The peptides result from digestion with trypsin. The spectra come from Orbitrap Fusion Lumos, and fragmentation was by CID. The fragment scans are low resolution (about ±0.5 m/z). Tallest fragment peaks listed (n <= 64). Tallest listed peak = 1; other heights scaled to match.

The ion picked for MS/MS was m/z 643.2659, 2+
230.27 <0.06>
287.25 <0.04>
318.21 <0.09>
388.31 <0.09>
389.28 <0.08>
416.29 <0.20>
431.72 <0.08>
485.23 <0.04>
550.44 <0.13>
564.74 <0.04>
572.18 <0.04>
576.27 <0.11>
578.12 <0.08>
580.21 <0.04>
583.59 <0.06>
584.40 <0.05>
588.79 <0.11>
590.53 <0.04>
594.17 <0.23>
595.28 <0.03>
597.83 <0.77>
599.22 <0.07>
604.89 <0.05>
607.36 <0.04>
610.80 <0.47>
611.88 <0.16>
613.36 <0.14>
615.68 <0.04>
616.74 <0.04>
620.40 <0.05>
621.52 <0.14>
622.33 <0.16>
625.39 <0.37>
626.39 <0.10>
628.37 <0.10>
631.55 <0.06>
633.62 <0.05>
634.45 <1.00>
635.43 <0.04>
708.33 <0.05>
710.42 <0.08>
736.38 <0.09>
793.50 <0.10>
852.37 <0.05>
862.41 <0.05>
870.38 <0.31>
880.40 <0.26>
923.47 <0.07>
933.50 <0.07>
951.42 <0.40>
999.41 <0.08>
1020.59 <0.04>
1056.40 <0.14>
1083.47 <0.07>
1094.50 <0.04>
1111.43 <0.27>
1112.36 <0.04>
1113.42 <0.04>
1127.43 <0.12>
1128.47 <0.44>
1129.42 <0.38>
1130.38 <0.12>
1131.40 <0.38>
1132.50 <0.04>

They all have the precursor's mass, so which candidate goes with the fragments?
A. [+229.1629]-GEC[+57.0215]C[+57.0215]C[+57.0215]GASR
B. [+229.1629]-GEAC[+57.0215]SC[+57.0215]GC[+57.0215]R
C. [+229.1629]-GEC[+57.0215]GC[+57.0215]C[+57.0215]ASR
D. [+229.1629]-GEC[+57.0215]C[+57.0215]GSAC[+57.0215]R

It's D: [+229.1629]-GEC[+57.0215]C[+57.0215]GSAC[+57.0215]R. In terms of matched b and y ions, the counts are 9 for A, 6 for B, 9 for C and 12 for D.

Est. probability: 0.99
Annotation: 550.44 y5, 710.42 y6, 870.38 y7, 999.41 y8, 287.25 b1, 416.29 b2, 576.27 b3, 736.38 b4, 793.50 b5, 880.40 b6, 951.42 b7, 1111.43 b8, 318.21 y2-NH3, 862.41 b6-H2O, 933.50 b7-H2O, 388.31 a2, 708.33 a4, 923.47 a7, 1083.47 a8, 634.45 precursor-H2O^2, 1112.36 b8 iso1